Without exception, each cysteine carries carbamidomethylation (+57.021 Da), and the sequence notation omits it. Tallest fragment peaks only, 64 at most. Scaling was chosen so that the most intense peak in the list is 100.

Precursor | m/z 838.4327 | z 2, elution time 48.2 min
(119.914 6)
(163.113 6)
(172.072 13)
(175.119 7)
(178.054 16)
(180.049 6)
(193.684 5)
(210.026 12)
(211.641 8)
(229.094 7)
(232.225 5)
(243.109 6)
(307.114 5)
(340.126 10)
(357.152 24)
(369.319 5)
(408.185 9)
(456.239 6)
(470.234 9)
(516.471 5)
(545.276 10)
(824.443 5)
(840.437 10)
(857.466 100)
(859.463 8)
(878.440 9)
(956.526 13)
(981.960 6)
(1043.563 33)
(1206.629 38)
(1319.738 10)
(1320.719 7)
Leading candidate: NGGQIYSVPIGGMVQR 0.99
Chemical formula: C72H118N22O22S
Calculated monoisotopic mass: 1674.8512 Da
Bond coverage: 8 of 15
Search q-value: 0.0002
Order not shown by the fragments: N1-G2, P9-Q15
Interpreted peaks: 172.072 b2 | 175.119 y1 | 229.094 b3 | 243.109 int. GGQ | 340.126 b4-NH3 | 357.152 b4 | 470.234 b5 | 840.437 y8-NH3 | 857.466 y8 | 956.526 y9 | 1043.563 y10 | 1206.629 y11

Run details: Proteolytic enzyme: trypsin. Instrument = Q Exactive; fragmentation = HCD.